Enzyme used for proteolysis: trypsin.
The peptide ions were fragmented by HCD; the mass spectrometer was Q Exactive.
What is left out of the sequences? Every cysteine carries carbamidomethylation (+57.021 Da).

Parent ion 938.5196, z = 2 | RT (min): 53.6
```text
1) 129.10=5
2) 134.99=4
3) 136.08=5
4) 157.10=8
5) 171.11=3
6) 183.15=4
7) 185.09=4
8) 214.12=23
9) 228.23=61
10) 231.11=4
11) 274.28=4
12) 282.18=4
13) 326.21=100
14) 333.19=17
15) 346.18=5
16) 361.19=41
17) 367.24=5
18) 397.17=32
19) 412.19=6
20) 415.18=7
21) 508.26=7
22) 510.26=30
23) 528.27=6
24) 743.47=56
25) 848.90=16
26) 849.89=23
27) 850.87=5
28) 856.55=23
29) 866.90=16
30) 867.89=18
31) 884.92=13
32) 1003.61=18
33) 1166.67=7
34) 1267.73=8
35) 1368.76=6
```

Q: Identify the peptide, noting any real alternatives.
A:
- [Carbamyl]-LGFFTTYFLPLATTLK - 90%

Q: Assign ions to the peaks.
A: y(7) at 743.47 | b(3) at 361.19 | y(8) at 856.55 | b(2) at 214.12 | y(9) at 1003.61 | a(3) at 333.19 | y(11) at 1267.73 | b(1) at 157.10 | y(10) at 1166.67 | b(4) at 508.26 | y(12) at 1368.76 | TYF internal at 412.19 | imm(Y) at 136.08 | a(1) at 129.10 | PLA internal at 282.18

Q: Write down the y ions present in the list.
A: y7, y8, y9, y10, y11 and y12.

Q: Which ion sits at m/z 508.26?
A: The signal at m/z 508.26 corresponds to b(4), namely the first 4 residues (LGFF), charge 1+.

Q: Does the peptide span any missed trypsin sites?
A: Zero.